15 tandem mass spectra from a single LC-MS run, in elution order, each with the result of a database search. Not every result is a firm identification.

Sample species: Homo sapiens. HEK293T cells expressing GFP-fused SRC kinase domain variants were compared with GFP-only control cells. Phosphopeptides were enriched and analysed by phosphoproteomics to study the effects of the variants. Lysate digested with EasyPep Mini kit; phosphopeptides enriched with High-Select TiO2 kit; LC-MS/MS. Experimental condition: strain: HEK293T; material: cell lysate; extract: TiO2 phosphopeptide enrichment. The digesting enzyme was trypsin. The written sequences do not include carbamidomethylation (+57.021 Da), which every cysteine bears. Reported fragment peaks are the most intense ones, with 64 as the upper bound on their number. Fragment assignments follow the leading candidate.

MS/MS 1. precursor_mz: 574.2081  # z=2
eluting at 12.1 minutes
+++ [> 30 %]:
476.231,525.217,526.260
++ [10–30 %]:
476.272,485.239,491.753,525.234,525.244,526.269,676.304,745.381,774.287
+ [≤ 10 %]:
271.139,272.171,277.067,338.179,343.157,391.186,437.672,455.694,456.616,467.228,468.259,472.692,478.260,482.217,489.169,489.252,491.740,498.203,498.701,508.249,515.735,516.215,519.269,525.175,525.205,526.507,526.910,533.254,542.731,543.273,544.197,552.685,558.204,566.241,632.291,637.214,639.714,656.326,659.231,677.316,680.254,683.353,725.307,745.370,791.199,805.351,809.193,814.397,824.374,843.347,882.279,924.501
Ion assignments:
391.186: y3
659.231: y5
843.347: y7
632.291: y6-H3PO4
745.370: y7-H3PO4
558.204: b5-H3PO4
774.287: b7-H3PO4
277.067: a2
525.217: prec-H3PO4++
Plausible peptides:
1. HS[+79.9663]LAS[+79.9663]TDEK - 0.80
2. HS[+79.9663]LAST[+79.9663]DEK - 0.15
The doubt is over which residue is modified.

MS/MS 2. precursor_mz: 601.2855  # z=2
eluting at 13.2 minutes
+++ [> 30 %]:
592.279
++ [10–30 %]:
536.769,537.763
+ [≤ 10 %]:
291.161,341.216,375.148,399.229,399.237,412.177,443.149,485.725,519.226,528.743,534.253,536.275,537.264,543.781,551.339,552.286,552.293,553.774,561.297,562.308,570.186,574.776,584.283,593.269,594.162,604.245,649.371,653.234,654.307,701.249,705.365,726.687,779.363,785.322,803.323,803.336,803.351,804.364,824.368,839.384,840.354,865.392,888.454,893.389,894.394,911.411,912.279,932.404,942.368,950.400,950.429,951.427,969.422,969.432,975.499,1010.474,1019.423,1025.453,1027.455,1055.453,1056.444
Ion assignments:
291.161: y3
803.336: y7
536.769: y9++
399.237: b3
840.354: b6
911.411: b7
1055.453: b9
785.322: y7-H2O
412.177: b6-NH3++
893.389: b7-H2O
950.400: b8-H2O
519.226: b9-H2O++
552.293: prec-H3PO4++
592.279: prec-H2O++
894.394: b7-H2O iso1
Plausible peptides:
1. EIRPTY[+79.9663]AGSK - 0.95

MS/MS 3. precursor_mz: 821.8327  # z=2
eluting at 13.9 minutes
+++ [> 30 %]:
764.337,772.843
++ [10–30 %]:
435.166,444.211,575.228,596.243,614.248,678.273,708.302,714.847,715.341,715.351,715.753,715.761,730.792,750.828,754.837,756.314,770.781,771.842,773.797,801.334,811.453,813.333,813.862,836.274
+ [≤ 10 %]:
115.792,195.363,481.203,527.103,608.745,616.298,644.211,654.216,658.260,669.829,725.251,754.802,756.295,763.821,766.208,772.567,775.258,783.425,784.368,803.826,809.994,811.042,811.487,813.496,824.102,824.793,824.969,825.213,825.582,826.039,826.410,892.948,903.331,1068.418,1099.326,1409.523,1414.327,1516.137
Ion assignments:
481.203: y4
836.274: y7
715.753: y12++
1409.523: b12
756.295: y13-H2O++
772.843: prec-H3PO4++
813.333: prec-NH3++
Plausible peptides:
1. LVS[+79.9663]PSRSTSS[+79.9663]CSSK - 0.10
2. LVS[+79.9663]PSRS[+79.9663]TSSCSSK - 0.10
3. LVS[+79.9663]PSRSTS[+79.9663]SCSSK - 0.05
4. LVS[+79.9663]PSRSTSSCSS[+79.9663]K - 0.05
The doubt is over which residue is modified.

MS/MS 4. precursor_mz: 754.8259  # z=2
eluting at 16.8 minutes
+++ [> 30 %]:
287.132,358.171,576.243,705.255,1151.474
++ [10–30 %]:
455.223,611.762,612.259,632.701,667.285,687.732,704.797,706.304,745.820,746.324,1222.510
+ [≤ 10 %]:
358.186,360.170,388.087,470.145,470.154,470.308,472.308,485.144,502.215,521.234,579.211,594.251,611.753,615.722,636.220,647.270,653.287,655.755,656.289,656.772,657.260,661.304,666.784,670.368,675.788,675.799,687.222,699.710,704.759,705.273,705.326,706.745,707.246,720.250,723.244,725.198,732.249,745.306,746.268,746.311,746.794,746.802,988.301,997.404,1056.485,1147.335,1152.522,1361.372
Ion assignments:
997.404: y8
1151.474: y10
576.243: y10++
1222.510: y11
611.762: y11++
675.788: y12++
287.132: b3
358.171: b4
455.223: b5
666.784: y12-H2O++
745.820: prec-H2O++
746.311: prec-NH3++
388.087: internal GY[+79.9663]S
485.144: internal PGY[+79.9663]S
612.259: y11++ iso1
746.324: prec-H2O++ iso1
Plausible peptides:
1. TGQAPGY[+79.9663]SYTAANK - 0.70
2. TGQAPGYSY[+79.9663]TAANK - 0.20
The doubt is over which residue is modified.

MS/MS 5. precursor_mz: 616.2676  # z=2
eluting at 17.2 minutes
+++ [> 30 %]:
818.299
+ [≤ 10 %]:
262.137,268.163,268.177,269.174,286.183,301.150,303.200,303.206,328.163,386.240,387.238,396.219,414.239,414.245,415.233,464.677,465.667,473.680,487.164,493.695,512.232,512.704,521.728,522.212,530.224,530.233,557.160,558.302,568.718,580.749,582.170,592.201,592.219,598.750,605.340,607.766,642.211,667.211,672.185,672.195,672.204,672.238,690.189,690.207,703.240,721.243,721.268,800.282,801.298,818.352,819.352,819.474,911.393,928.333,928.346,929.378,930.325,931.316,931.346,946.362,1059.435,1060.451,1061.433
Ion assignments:
262.137: y2
592.201: y4
721.243: y5
818.299: y6
946.362: y7
473.680: y7++
1059.435: y8
530.224: y8++
580.749: y9++
414.239: b4
703.240: y5-H2O
800.282: y6-H2O
928.346: y7-H2O
464.677: y7-H2O++
268.163: b3-H2O
396.219: b4-H2O
386.240: a4
672.195: internal PEY[+79.9663]SD
Plausible peptides:
1. ATLQPEY[+79.9663]SDK - 0.98

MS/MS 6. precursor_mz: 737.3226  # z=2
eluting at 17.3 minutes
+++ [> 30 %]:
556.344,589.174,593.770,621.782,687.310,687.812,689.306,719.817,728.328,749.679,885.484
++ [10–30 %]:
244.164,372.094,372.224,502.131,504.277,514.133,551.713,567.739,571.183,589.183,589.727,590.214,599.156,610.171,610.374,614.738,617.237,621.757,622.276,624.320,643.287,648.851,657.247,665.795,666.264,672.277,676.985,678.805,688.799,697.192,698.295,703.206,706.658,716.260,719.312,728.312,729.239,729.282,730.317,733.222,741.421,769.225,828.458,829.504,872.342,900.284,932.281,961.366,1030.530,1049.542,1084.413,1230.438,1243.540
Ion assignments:
244.164: y2
372.224: y3
556.344: y5
741.421: y8
828.458: y9
885.484: y10
621.782: y13++
589.174: b6
733.222: b8
900.284: b11-H2O
1084.413: b13-H2O
728.312: prec-H2O++
Plausible peptides:
1. GSSGGY[+79.9663]GSGGAALQPK - 0.70
2. GSS[+79.9663]GGYGSGGAALQPK - 0.10
3. GS[+79.9663]SGGYGSGGAALQPK - 0.05
The doubt is over which residue is modified.

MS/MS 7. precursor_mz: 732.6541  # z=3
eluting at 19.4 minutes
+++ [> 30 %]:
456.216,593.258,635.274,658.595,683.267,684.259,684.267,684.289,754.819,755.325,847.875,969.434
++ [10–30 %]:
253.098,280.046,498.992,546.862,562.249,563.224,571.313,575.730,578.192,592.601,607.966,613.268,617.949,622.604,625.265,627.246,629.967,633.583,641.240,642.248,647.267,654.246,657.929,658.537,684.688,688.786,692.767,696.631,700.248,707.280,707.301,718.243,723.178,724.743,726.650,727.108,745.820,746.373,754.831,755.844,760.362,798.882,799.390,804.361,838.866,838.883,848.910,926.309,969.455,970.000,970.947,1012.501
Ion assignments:
571.313: y5
1012.501: y9
754.819: y13++
804.361: y14++
847.875: y15++
969.434: y18++
745.820: y13-H2O++
798.882: y15-H3PO4++
838.866: y15-H2O++
726.650: prec-H2O+++
755.325: y13++ iso1
799.390: y15-H3PO4++ iso1
Plausible peptides:
1. EESGVSVSNS[+79.9663]QPTNESHSIK - 0.45
2. EESGVSVS[+79.9663]NSQPTNESHSIK - 0.35
The doubt is over which residue is modified.

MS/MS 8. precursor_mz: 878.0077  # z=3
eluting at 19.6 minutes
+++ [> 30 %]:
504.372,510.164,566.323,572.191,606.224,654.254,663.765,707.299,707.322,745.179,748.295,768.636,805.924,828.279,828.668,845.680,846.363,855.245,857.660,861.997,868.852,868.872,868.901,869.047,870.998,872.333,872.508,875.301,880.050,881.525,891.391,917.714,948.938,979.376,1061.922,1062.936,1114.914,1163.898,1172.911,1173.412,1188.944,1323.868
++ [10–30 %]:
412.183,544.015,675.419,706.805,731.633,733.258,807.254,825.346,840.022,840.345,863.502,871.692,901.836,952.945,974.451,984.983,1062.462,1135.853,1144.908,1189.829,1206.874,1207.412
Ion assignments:
868.872: y15++
1061.922: y18++
1188.944: y20++
510.164: b5
1172.911: b21++
974.451: y8-NH3
412.183: b5-H3PO4
1163.898: b21-H2O++
872.333: prec-NH3+++
Plausible peptides:
1. GPTSS[+79.9663]PCEEEGDEGEEDRTSDLR - 0.50
2. GPTS[+79.9663]SPCEEEGDEGEEDRTSDLR - 0.10
The doubt is over which residue is modified.

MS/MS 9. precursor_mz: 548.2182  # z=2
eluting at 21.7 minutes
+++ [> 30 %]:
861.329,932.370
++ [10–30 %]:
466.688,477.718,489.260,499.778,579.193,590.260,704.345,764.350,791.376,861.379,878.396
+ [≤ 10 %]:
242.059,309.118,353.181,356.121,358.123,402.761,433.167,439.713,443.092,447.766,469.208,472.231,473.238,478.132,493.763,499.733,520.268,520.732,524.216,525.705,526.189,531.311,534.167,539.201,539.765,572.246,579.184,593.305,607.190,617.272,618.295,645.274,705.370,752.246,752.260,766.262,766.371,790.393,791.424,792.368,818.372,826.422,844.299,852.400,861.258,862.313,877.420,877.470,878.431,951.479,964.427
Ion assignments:
489.260: y3
618.295: y4
861.329: y5
932.370: y6
466.688: y6++
478.132: b3
607.190: b4
472.231: y3-NH3
844.299: y5-NH3
579.184: a4
Plausible peptides:
1. YAY[+79.9663]EWQR - 0.98

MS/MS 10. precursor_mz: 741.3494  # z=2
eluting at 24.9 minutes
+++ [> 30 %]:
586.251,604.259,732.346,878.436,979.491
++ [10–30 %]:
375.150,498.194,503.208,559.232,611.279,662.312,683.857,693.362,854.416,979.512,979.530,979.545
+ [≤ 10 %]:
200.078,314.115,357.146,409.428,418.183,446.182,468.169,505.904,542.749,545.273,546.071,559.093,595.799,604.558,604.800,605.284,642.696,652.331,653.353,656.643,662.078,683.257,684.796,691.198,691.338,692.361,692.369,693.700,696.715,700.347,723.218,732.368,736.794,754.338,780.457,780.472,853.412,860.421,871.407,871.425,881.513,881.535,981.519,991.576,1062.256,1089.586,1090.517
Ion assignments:
314.115: y2
498.194: y4
611.279: y5
878.436: y8
979.491: y9
604.800: y11++
662.312: y12++
375.150: b4
503.208: b5
604.259: b6
871.407: b9
780.457: y8-H3PO4
860.421: y8-H2O
881.513: y9-H3PO4
1090.517: y10-NH3
545.273: y10-H2O++
595.799: y11-H2O++
586.251: b6-H2O
754.338: b8-H2O
853.412: b9-H2O
692.361: prec-H3PO4++
732.346: prec-H2O++
Plausible peptides:
1. GTDTQTPAVLSPS[+79.9663]K - 0.85
2. GTDTQTPAVLS[+79.9663]PSK - 0.15
The doubt is over which residue is modified.

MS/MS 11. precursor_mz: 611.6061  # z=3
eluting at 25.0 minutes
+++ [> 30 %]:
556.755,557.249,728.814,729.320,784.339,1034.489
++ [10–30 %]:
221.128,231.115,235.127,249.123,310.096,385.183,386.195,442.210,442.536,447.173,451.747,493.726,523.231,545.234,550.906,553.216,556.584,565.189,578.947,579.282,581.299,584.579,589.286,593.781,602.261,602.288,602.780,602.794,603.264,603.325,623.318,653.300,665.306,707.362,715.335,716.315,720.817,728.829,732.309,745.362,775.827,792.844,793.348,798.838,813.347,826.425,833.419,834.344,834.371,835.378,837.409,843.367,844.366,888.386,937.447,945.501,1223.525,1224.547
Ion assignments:
728.814: y11++
792.844: y12++
843.367: y13++
249.123: b2
1223.525: y9-NH3
231.115: b2-H2O
221.128: a2
578.947: prec-H3PO4+++
579.282: prec-H3PO4+++ iso1
729.320: y11++ iso1
793.348: y12++ iso1
Plausible peptides:
1. FTQDTQPHY[+79.9663]IYSPR - 0.50
2. FTQDTQPHYIY[+79.9663]SPR - 0.35
The doubt is over which residue is modified.

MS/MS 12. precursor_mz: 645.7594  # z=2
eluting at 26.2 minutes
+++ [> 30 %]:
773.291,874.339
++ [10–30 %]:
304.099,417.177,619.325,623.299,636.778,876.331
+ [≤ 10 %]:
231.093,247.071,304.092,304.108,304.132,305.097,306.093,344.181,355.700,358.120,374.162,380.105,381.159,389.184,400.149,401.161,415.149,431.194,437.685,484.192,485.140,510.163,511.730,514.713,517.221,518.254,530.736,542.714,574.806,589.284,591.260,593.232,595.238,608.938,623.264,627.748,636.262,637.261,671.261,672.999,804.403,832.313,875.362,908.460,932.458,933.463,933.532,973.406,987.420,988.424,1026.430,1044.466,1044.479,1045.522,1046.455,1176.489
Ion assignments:
773.291: y5
874.339: y6
987.420: y7
247.071: b2
304.099: b3
417.177: b4
1026.430: y8-H2O
389.184: a4
344.181: internal ITE
Plausible peptides:
1. DMGITEY[+79.9663]EPR - 0.90

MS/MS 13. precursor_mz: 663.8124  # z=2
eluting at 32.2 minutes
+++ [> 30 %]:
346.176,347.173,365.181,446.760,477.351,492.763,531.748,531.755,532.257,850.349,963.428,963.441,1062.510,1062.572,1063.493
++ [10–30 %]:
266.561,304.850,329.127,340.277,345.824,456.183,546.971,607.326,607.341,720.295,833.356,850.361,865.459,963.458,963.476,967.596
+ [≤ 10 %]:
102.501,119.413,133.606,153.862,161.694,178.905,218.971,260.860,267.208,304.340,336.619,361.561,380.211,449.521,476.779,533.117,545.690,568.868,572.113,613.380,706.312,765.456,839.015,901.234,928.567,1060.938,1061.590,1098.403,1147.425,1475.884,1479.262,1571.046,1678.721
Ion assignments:
607.326: y5
850.349: y6
963.428: y7
1062.510: y8
531.755: y8++
720.295: b5
346.176: b3-H2O
Plausible peptides:
1. YTVIY[+79.9663]PYTAR - 0.90

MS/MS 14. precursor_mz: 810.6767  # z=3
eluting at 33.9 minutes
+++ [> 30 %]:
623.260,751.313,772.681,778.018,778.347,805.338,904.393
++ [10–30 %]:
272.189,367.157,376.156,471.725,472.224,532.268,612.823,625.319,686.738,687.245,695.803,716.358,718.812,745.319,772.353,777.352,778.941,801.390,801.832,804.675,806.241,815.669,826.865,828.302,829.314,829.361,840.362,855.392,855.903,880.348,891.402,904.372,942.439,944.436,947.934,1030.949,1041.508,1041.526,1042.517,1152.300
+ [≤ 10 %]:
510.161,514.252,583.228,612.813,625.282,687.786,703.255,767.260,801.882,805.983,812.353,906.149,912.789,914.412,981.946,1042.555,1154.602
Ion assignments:
625.319: y5
1041.508: y9
1154.602: y10
801.390: y14-H2O++
801.882: y14-NH3++
686.738: b11-NH3++
778.018: prec-H3PO4+++
804.675: prec-H2O+++
687.245: b11-NH3++ iso1
778.347: prec-H3PO4+++ iso1
Plausible peptides:
1. CAFS[+79.9663]HQGS[+79.9663]IQLDSTLDSYLK - 0.60

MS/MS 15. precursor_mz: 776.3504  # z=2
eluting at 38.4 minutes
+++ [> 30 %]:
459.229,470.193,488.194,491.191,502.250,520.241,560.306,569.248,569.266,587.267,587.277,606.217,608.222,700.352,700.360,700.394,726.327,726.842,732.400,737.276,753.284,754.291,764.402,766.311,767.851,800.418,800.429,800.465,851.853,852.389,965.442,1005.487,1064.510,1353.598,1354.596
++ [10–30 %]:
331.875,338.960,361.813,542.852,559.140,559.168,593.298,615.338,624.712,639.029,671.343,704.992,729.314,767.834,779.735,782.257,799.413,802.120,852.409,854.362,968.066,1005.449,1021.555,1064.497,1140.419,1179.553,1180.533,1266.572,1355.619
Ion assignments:
491.191: y3
606.217: y4
753.284: y5
965.442: y7
1064.510: y8
1179.553: y9
1266.572: y10
1353.598: y11
488.194: b5
587.267: b6
700.352: b7
799.413: b8
470.193: b5-H2O
569.248: b6-H2O
767.834: prec-NH3++
Plausible peptides:
1. TPSSDVLVFDY[+79.9663]TK - 0.99